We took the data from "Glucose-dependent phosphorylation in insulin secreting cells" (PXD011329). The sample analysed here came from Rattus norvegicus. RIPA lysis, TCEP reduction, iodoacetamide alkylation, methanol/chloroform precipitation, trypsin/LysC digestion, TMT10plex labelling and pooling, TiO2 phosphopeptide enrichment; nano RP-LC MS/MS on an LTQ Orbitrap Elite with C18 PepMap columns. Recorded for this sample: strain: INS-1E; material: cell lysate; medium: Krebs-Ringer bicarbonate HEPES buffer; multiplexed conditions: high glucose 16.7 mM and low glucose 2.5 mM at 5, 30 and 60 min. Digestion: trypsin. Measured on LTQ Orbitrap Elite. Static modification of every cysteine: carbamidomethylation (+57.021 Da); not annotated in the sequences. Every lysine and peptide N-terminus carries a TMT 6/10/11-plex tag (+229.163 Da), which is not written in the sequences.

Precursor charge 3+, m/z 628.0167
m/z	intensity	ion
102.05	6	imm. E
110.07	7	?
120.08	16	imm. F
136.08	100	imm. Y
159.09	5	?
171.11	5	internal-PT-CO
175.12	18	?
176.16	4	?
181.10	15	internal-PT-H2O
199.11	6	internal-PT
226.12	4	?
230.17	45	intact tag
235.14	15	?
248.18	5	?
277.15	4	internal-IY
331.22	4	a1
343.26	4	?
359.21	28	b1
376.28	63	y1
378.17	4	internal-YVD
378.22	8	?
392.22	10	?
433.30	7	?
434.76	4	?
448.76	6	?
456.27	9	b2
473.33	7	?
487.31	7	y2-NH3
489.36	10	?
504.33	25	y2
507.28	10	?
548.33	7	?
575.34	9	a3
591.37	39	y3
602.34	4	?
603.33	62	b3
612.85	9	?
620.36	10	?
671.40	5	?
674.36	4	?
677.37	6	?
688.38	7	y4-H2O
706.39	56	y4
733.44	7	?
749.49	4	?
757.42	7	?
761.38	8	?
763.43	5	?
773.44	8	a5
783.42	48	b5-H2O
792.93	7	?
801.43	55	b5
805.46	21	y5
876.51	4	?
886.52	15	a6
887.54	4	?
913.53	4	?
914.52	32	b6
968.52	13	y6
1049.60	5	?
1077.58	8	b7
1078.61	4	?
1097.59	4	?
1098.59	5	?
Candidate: EPFPTIYVDSQK (99%)
Error: -0.4 ppm | Explained intensity: 75% | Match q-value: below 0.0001 | Neutral mass: 1881.028 Da